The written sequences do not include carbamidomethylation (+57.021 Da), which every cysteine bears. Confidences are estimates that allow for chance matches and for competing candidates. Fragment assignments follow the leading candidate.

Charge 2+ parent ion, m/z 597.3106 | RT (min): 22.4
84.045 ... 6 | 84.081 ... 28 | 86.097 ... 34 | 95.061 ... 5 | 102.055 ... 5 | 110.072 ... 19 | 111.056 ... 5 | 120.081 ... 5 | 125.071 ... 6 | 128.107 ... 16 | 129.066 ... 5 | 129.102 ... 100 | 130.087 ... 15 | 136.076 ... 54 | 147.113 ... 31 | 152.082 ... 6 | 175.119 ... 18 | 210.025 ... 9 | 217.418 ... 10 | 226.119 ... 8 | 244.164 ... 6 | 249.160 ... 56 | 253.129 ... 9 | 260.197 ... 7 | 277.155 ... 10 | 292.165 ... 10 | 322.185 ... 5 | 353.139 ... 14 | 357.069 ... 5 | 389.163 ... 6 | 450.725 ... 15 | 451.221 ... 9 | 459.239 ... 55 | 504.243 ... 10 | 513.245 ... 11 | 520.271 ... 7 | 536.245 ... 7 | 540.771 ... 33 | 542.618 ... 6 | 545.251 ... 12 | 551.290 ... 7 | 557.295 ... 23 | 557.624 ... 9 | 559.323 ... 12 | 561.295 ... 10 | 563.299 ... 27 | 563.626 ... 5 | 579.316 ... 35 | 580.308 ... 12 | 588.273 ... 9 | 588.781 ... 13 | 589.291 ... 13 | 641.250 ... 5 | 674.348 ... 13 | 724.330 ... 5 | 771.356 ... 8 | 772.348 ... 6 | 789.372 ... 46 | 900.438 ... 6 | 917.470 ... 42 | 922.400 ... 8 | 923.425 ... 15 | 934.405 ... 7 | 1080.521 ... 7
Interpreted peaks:
84.05 → imm Q-NH3
84.08 → imm K-NH3
86.10 → imm L/I
129.10 → y1-H2O
130.09 → y1-NH3
136.08 → imm Y
147.11 → y1
249.16 → a2
260.20 → y2
277.16 → b2
292.17 → int YK
450.73 → y8-NH3++
459.24 → y8++
520.27 → b4
540.77 → y9++
559.32 → y5
674.35 → y6
771.36 → y7-H2O
772.35 → y7-NH3
789.37 → y7
900.44 → y8-NH3
917.47 → y8
1080.52 → y9
Candidate peptides:
#1 LYKDDQGNLK: almost certain
Modifications: none
Precursor mass error: -1.8 ppm
Explained intensity: 59%
Protein's organism: Mus musculus

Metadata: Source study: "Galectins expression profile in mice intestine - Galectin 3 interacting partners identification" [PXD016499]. The sample originates from Mus musculus. Jejunum enterocyte lysates (Triton X-100/NP40); lactose-agarose pull-down with on-bead trypsin/LysC digestion, or Gal3-His Ni-NTA pull-down, SDS-PAGE band, in-gel digestion, StageTip desalting; nanoLC-MS/MS on Q Exactive HF-X or Orbitrap Fusion. The sample: strain: C57BL/6; material: jejunum enterocytes. Proteolysis was carried out with trypsin. Fragmentation was done with HCD.